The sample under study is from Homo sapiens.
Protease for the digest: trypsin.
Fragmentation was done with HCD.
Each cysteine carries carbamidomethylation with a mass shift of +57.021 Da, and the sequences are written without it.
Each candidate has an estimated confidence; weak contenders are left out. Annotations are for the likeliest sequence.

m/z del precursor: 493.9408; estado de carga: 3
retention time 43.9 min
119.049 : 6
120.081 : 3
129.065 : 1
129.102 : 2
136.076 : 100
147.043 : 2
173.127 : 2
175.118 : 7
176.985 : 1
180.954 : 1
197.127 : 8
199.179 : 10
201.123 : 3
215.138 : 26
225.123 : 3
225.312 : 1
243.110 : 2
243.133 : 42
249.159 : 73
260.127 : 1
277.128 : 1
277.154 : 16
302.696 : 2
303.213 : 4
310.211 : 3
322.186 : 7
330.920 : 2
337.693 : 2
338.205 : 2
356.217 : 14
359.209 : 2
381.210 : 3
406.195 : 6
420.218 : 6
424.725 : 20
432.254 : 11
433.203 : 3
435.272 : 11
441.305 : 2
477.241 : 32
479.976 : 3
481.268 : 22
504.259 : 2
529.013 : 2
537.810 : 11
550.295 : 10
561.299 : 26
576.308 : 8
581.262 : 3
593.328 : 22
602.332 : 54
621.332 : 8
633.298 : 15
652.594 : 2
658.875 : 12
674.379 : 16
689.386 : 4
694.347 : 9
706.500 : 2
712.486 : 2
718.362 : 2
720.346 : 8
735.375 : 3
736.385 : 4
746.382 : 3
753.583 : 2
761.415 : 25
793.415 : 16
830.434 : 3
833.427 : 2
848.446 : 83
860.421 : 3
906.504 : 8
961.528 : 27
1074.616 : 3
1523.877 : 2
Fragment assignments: imm Y 136.076, y7 848.446, a2 249.159, y10++ 602.332, internal LE 243.133, y8 961.528, y4 561.299, internal LE-CO 215.138, y6 761.415, y10-H2O++ 593.328, y8++ 481.268, y7++ 424.725, b2 277.154, y5 674.379, internal LEL 356.217, y11++ 658.875, y9++ 537.810, y3 432.254, b3 406.195, y2 303.213, y6++ 381.210, y7-H2O 830.434, internal LE-H2O 225.123, internal IS 201.123, y9 1074.616, y1-H2O 129.102, internal IS-CO 173.127, y5++ 337.693, internal LEL-H2O 338.205
Peptide matches:
#1 YLELISSIEERK (prob. 99%)
Modifications: none
Theoretical neutral mass: 1478.7981 Da
Mass error: +1.7 ppm
From protein: Intraflagellar transport protein 122 homolog (IFT122, Q9HBG6)
Residues: 674-685
Taxon: Homo sapiens